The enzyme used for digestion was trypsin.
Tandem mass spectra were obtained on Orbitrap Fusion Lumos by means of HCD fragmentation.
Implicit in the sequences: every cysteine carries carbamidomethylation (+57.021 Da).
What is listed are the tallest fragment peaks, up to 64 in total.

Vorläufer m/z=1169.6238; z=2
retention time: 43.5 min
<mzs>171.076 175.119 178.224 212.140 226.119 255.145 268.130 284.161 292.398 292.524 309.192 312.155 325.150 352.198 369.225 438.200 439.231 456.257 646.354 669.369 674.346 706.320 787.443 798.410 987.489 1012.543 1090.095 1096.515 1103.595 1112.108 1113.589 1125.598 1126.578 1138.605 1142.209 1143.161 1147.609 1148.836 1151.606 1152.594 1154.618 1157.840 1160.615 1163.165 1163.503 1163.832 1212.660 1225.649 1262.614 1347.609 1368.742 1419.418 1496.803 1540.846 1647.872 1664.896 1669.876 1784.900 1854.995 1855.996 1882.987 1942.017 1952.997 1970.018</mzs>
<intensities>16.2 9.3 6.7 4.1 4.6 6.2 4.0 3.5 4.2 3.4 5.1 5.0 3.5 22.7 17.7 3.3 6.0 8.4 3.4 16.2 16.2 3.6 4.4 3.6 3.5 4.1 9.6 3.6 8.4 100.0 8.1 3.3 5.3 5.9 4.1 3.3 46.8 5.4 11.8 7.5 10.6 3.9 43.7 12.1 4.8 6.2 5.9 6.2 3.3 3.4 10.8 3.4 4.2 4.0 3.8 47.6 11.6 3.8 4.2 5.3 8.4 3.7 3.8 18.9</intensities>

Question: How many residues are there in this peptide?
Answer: The peptide has 22 residues.

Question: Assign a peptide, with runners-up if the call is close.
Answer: DTLTSRPAQGVVTTLENVSPPR
Posterior probability: 99%

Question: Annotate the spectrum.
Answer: y_1 (175.119) | y_2-NH3 (255.145) | internal-VSP (284.161) | b_3-H2O (312.155) | y_3-NH3 (352.198) | y_3 (369.225) | y_4-NH3 (439.231) | y_4 (456.257) | a_6 (646.354) | y_6 (669.369) | b_6 (674.346) | y_7 (798.410) | y_9 (1012.543) | y_21-NH3++ (1103.595) | y_21++ (1112.108) | y_10 (1113.589) | b_11 (1126.578) | parent-H2O++ (1160.615) | y_11 (1212.660) | b_12 (1225.649) | y_13 (1368.742) | y_14 (1496.803) | b_15 (1540.846) | y_16-NH3 (1647.872) | y_16 (1664.896) | b_16 (1669.876) | a_18 (1854.995) | a_18 iso1 (1855.996) | b_18 (1882.987) | a_19 (1942.017) | b_19-NH3 (1952.997) | b_19 (1970.018)

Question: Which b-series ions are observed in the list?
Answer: b6, b11, b12, b15, b16, b18 and b19.

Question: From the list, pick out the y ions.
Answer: y1, y3, y4, y6, y7, y9, y10, y11, y13, y14, y16 and y21.

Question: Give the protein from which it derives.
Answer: Fibronectin (FN1, P02751), residues 1888 to 1909.